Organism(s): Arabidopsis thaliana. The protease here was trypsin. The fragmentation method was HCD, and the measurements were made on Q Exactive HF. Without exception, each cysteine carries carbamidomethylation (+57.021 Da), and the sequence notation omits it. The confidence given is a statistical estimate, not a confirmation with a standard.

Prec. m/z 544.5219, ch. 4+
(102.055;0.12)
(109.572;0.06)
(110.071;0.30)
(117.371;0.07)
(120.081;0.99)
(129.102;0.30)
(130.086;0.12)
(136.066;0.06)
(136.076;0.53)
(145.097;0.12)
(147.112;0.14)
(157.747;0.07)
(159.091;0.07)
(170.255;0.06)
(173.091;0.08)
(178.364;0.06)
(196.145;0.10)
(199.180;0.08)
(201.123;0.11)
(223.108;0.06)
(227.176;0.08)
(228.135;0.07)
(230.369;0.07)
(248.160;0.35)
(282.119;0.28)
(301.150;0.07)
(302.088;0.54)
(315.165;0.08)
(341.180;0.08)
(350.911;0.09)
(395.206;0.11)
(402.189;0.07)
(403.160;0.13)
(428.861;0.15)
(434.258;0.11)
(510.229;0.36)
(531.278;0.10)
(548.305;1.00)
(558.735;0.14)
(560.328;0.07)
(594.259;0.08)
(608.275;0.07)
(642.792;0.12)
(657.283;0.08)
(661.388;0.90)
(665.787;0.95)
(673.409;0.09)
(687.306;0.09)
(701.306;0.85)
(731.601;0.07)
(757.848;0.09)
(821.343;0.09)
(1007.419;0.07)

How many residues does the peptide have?
20 residues long.

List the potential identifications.
GSHIDPQHEDVDALINSVTK
Estimated confidence: near certain, 99%
Next best: none found

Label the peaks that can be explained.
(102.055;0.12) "E immonium"
(109.572;0.06) "unassigned"
(110.071;0.30) "H immonium"
(117.371;0.07) "unassigned"
(120.081;0.99) "unassigned"
(129.102;0.30) "y1-H2O"
(130.086;0.12) "y1-NH3"
(136.066;0.06) "unassigned"
(136.076;0.53) "unassigned"
(145.097;0.12) "unassigned"
(147.112;0.14) "y1"
(157.747;0.07) "unassigned"
(159.091;0.07) "unassigned"
(170.255;0.06) "unassigned"
(173.091;0.08) "unassigned"
(178.364;0.06) "unassigned"
(196.145;0.10) "unassigned"
(199.180;0.08) "int(LI-CO)"
(201.123;0.11) "int(VT)"
(223.108;0.06) "unassigned"
(227.176;0.08) "int(LI)"
(228.135;0.07) "int(IN)"
(230.369;0.07) "unassigned"
(248.160;0.35) "y2"
(282.119;0.28) "b3"
(301.150;0.07) "int(NSV)"
(302.088;0.54) "unassigned"
(315.165;0.08) "int(INS)"
(341.180;0.08) "unassigned"
(350.911;0.09) "unassigned"
(395.206;0.11) "b4"
(402.189;0.07) "unassigned"
(403.160;0.13) "unassigned"
(428.861;0.15) "unassigned"
(434.258;0.11) "y4"
(510.229;0.36) "b5"
(531.278;0.10) "y5-NH3"
(548.305;1.00) "y5"
(558.735;0.14) "b10++"
(560.328;0.07) "unassigned"
(594.259;0.08) "unassigned"
(608.275;0.07) "b11++"
(642.792;0.12) "unassigned"
(657.283;0.08) "unassigned"
(661.388;0.90) "y6"
(665.787;0.95) "b12++"
(673.409;0.09) "unassigned"
(687.306;0.09) "unassigned"
(701.306;0.85) "b13++"
(731.601;0.07) "unassigned"
(757.848;0.09) "b14++"
(821.343;0.09) "unassigned"
(1007.419;0.07) "unassigned"